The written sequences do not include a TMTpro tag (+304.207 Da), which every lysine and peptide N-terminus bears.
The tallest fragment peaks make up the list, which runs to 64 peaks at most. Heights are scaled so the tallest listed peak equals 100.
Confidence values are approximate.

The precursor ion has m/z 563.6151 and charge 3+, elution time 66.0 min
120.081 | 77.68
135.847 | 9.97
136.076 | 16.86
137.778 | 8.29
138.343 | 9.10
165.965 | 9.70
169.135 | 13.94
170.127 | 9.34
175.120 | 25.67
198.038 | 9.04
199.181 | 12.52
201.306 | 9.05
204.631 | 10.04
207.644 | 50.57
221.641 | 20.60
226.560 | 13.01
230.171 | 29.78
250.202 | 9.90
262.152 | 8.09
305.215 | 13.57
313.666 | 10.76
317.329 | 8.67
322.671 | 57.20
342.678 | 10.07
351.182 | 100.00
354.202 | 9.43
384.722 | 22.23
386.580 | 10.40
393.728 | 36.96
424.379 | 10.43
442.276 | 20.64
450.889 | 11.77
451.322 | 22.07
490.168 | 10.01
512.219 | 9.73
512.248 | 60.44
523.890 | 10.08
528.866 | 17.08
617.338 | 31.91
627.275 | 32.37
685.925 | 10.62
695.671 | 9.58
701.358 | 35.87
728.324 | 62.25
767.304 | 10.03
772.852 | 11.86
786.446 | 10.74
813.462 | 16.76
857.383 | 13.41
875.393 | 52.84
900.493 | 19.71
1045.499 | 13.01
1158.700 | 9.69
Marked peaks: 175.120 y1, 262.152 y2, 512.248 y4, 627.275 y5, 728.324 y6, 875.393 y7, 1045.499 y9, 442.276 b1, 221.641 b1++, 322.671 b3++, 701.358 b4, 351.182 b4++, 857.383 y7-H2O, 313.666 b3-H2O++, 120.081 F immonium, 136.076 Y immonium, 305.215 cleaved tag
Leading candidate: HSDGIFTDSYSR, 99%
Modified residues: only the fixed ones
Monoisotopic mass: 1687.8127 Da
Precursor mass error: +6.4 ppm
Protein: Pituitary adenylate cyclase-activating polypeptide (Adcyap1, O70176)
Residues: 131-142
Order not shown by the fragments: S2-D3, S9-Y10

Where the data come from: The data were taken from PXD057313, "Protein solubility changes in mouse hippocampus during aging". The sample was prepared from Mus musculus. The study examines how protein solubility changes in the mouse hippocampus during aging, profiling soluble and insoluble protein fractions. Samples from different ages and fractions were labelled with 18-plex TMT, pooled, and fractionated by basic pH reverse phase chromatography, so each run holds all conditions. Sample conditions: run type: fraction series; material: hippocampus; fraction: 34. Protease used: trypsin. Note that the data were acquired on Orbitrap Exploris 480 with HCD fragmentation.